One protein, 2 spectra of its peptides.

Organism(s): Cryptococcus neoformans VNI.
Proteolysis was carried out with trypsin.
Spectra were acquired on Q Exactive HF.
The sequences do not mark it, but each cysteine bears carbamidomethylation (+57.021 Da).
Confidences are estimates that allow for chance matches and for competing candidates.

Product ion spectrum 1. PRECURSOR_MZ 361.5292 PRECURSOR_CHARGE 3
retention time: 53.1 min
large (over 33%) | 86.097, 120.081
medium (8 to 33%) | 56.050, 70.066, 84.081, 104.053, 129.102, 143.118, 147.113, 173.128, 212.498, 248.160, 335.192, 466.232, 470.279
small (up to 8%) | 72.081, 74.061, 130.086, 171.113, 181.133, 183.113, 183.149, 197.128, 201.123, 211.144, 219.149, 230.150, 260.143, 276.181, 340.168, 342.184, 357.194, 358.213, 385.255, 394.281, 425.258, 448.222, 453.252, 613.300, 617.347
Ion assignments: y1+ +K = 147.113, y1++ = 74.061, y2+ +T = 248.160, y3+ +S = 335.192, y4+ +M = 466.232, y5+ +F = 613.300, b2+ +KM = 260.143, b3+ +P = 357.194, b4+ +L = 470.279, b5+ +F = 617.347, y1-H2O+ = 129.102, y1-NH3+ = 130.086, y2-H2O+ = 230.150, y4-H2O+ = 448.222, b3-NH3+ = 340.168, b4-NH3+ = 453.252, int(PL-CO) = 183.149, int(PL) = 211.144, int(MPL) = 342.184, int(PLF) = 358.213, imm. P = 70.066, imm. K-NH3 = 84.081, imm. L/I = 86.097, imm. M = 104.053, imm. F = 120.081
Putative peptide: KMPLFMSTK - very strong

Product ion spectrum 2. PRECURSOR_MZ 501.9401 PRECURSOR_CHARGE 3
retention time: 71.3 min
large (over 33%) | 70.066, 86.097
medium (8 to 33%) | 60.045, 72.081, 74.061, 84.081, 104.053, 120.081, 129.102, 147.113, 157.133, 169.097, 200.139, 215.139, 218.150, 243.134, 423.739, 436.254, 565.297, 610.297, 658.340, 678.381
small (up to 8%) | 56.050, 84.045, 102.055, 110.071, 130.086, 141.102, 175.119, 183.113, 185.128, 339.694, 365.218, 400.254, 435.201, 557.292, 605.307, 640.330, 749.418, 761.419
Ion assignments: y1+ +K = 147.113, y1++ = 74.061, y2+ +A = 218.150, y3+ +F = 365.218, y3++ = 183.113, y4+ +A = 436.254, y5+ +E = 565.297, y6+ +L = 678.381, y6++ = 339.694, y7+ +A = 749.418, y8++ +P = 423.739, b2+ +AK = 200.139, b5+ +LDE = 557.292, b6+ +T = 658.340, y1-H2O+ = 129.102, y1-NH3+ = 130.086, b6-H2O+ = 640.330, int(PA-CO) = 141.102, int(AL-CO) = 157.133, int(PA) = 169.097, int(AL) = 185.128, int(LE-CO) = 215.139, int(LE) = 243.134, imm. P = 70.066, imm. E-H2O = 84.045, imm. K-NH3 = 84.081, imm. L/I = 86.097, imm. E = 102.055, imm. F = 120.081
Putative peptide: AKLDETPALEAFAK - very strong

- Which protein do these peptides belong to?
  Isocitrate dehydrogenase [NADP] (CNAG_03920, J9VP27).

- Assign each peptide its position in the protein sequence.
  KMPLFMSTK (243-251), AKLDETPALEAFAK (383-396).

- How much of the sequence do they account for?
  The protein has 453 residues and they cover 23 of them (5%).